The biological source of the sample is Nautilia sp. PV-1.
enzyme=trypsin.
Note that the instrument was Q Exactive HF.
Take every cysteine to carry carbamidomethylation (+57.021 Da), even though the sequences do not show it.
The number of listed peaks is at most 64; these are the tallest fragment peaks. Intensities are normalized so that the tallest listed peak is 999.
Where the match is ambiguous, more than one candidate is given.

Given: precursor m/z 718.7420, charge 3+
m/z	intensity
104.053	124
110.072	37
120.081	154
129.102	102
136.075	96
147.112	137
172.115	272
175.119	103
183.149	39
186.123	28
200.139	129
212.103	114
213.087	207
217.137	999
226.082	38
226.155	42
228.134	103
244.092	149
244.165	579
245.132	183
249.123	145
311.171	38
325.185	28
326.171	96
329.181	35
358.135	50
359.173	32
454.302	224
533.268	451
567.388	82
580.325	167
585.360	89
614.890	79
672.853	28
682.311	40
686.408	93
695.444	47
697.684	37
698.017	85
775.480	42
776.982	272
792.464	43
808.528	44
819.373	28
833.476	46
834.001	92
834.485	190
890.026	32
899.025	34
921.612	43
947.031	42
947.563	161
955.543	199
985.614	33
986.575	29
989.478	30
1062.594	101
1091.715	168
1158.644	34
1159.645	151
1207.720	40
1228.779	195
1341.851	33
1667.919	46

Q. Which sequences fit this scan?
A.
1. MINENPNIHGLLIQLPLPK - 0.99

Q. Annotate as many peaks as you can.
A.
m/z 217.137: a2+
m/z 244.165: y2+
m/z 776.982: y14++
m/z 454.302: y4+
m/z 955.543: y17++
m/z 1228.779: y11+
m/z 245.132: b2+
m/z 1091.715: y10+
m/z 244.092: internal-NE
m/z 147.112: y1+
m/z 200.139: internal-IN-CO
m/z 104.053: immonium M
m/z 212.103: internal-NP
m/z 228.134: internal-IN
m/z 129.102: y1-H2O+
m/z 834.001: y15++
m/z 567.388: y5+
m/z 614.890: y11++
m/z 358.135: internal-NEN
m/z 695.444: y6+
m/z 808.528: y7+
m/z 921.612: y8+
m/z 226.155: y2-H2O+
m/z 947.031: b17-H2O++
m/z 226.082: internal-NE-H2O
m/z 110.072: immonium H
m/z 1341.851: y12+
m/z 359.173: b3+
m/z 325.185: internal-PNI
Probable co-eluting peptide: EFPDLFTPEVIK/2 at m/z 717.88, with y5+ 585.360, y6+ 686.408, y7+ 833.476, y10+ 1158.644